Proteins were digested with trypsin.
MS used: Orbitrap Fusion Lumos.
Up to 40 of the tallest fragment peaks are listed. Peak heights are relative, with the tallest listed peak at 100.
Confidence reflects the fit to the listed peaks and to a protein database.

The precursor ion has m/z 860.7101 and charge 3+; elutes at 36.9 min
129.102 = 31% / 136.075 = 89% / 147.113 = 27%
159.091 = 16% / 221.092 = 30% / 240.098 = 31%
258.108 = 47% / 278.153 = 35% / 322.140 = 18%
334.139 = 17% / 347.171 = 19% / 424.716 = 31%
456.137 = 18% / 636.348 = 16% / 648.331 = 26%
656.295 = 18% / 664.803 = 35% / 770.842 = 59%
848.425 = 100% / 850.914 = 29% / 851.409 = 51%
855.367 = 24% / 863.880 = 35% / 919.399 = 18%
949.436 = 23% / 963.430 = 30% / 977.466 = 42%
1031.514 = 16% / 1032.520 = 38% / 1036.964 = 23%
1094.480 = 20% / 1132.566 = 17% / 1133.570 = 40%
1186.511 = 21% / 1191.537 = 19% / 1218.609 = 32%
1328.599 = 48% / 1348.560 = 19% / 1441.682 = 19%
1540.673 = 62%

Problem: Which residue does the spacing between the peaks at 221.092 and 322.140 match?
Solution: Taking the difference yields 101.048, in agreement with threonine (T), residue mass 101.048.

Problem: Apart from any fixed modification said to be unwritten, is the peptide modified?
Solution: No, there is none to report.

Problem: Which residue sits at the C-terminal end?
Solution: Residue: lysine (K).

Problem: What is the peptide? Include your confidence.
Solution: {"YGTADFAQWPDHNQWDESERK": "99%"}

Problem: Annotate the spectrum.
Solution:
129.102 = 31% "y1-H2O+" / 136.075 = 89% "Y immonium" / 147.113 = 27% "y1+"
159.091 = 16% "W immonium" / 221.092 = 30% "b2+" / 240.098 = 31% "?"
258.108 = 47% "?" / 278.153 = 35% "?" / 322.140 = 18% "b3+"
334.139 = 17% "internal ADF" / 347.171 = 19% "internal FAQ" / 424.716 = 31% "?"
456.137 = 18% "?" / 636.348 = 16% "?" / 648.331 = 26% "y5+"
656.295 = 18% "y10-NH3++" / 664.803 = 35% "y10++" / 770.842 = 59% "y12++"
848.425 = 100% "?" / 850.914 = 29% "?" / 851.409 = 51% "?"
855.367 = 24% "y13-NH3++" / 863.880 = 35% "y13++" / 919.399 = 18% "y14-NH3++"
949.436 = 23% "y7+" / 963.430 = 30% "y15++" / 977.466 = 42% "?"
1031.514 = 16% "?" / 1032.520 = 38% "?" / 1036.964 = 23% "y16++"
1094.480 = 20% "y17++" / 1132.566 = 17% "?" / 1133.570 = 40% "?"
1186.511 = 21% "?" / 1191.537 = 19% "y9+" / 1218.609 = 32% "?"
1328.599 = 48% "y10+" / 1348.560 = 19% "?" / 1441.682 = 19% "?"
1540.673 = 62% "y12+"

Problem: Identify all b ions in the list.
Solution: b2 and b3.

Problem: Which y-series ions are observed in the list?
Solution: y1, y5, y7, y9, y10, y12, y13, y15, y16 and y17.

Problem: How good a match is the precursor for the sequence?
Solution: The deviation from the calculated m/z of 860.7107 is -0.7 ppm.

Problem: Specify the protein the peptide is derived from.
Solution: 4-alpha-glucanotransferase (CTM58_09695, A0A2M8TWR0), residues 399 to 419; number of other genes with the same peptide: 10.